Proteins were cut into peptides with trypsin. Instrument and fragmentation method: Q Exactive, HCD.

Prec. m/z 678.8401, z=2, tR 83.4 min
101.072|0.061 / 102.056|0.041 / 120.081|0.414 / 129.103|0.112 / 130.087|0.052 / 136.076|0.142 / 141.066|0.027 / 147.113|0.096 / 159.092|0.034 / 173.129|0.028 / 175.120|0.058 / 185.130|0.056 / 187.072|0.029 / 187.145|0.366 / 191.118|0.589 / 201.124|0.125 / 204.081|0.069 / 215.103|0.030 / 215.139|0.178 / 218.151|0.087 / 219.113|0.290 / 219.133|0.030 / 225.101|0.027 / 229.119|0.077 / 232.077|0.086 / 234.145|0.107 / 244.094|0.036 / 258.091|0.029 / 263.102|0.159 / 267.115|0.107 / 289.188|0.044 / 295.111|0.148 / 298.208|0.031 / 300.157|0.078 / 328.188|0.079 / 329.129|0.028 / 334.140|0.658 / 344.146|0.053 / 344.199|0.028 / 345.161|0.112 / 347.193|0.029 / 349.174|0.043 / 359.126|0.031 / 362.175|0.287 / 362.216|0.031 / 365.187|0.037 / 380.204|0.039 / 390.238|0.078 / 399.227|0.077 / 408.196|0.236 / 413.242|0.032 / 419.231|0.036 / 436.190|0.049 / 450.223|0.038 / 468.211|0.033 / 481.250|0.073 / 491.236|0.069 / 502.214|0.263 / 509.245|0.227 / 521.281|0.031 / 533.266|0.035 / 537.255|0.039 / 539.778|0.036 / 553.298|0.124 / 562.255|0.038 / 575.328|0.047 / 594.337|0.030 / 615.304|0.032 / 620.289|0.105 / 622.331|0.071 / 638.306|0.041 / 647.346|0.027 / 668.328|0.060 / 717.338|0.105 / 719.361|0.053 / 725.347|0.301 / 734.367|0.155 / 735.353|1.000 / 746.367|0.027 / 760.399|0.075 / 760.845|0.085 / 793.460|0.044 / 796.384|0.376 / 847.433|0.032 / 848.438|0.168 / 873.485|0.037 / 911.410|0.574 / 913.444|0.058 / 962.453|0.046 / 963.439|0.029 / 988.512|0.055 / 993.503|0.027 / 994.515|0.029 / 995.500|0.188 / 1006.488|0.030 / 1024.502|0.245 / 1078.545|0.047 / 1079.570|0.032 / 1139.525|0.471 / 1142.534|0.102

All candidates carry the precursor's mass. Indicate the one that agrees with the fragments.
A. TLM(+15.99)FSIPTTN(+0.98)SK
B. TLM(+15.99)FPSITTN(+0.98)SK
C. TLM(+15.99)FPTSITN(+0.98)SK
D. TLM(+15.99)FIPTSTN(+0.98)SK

Best fit: D
The number of matched b and y ions is 10 for A, 10 for B, 10 for C and 14 for D.

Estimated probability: 99%
Interpreted peaks: {"y7": 735.353, "imm(F)": 120.081, "a2": 187.145, "b3": 362.175, "int. PTSTN(+0.98)": 502.214, "int. LM(+15.99)F": 408.196, "b4": 509.245, "y9": 995.500, "b2": 215.139, "y8": 848.438, "y1-H2O": 129.103, "y2": 234.145, "y6-H2O": 620.289, "y7-H2O": 717.338, "y10": 1142.534, "y1": 147.113, "int. IPTS": 399.227, "a4": 481.250, "b5": 622.331, "b4-H2O": 491.236, "y1-NH3": 130.087, "y10-CH4SO": 1078.545, "y3": 349.174, "y6": 638.306, "y5": 537.255, "y4": 450.223, "int. LM(+15.99)FI": 521.281, "a5": 594.337}